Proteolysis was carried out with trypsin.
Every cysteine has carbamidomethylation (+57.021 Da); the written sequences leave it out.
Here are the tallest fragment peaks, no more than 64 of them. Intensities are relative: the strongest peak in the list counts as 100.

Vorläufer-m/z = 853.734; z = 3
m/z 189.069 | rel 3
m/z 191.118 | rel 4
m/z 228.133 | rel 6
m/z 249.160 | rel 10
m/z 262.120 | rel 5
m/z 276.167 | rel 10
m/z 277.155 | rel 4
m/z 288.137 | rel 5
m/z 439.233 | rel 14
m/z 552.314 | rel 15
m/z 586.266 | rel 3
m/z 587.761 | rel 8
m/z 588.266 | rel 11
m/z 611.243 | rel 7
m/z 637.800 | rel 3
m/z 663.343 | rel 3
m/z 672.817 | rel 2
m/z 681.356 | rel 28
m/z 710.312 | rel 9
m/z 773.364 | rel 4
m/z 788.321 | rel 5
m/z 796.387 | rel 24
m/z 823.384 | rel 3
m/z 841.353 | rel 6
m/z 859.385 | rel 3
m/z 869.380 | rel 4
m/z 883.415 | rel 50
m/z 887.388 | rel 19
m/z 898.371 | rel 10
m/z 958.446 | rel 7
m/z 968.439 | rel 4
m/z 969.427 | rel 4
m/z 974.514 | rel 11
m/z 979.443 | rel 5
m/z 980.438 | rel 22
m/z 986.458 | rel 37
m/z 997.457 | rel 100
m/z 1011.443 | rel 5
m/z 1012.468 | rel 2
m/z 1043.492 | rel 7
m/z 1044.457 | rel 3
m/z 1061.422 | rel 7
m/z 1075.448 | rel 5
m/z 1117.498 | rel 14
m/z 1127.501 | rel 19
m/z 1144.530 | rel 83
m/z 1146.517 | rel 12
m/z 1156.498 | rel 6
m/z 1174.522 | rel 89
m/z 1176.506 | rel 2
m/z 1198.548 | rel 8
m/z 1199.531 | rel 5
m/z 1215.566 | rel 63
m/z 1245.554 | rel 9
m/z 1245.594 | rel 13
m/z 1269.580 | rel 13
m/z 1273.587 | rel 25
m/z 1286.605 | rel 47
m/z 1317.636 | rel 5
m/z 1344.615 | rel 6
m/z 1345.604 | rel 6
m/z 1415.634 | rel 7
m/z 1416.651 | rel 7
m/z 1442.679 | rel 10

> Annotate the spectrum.
y2 276.167 | y3 439.233 | y4 552.314 | y5 681.356 | y6 796.387 | y7 883.415 | y8 997.457 | y9 1144.530 | y10 1215.566 | y11 1286.605 | y13 1442.679 | b2 277.155 | b5 586.266 | b7 788.321 | b8 887.388 | b9 986.458 | b10 1117.498 | b11 1174.522 | b11++ 587.761 | b12 1273.587 | b13 1344.615 | b13++ 672.817 | y5-H2O 663.343 | y8-H2O 979.443 | y8-NH3 980.438 | y9-NH3 1127.501 | y11-NH3 1269.580 | b8-H2O 869.380 | b9-H2O 968.439 | b9-NH3 969.427 | b11-H2O 1156.498 | b15-NH3++ 773.364 | a2 249.160 | a12 1245.594 | int MG 189.069 | int GVA 228.133 | int FN 262.120 | int VMG 288.137 | b11++ 13C 588.266

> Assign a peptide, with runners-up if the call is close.
YIN[Deamidated]GHSDVVMGVAAFNSDELYTR
ID confidence: 95%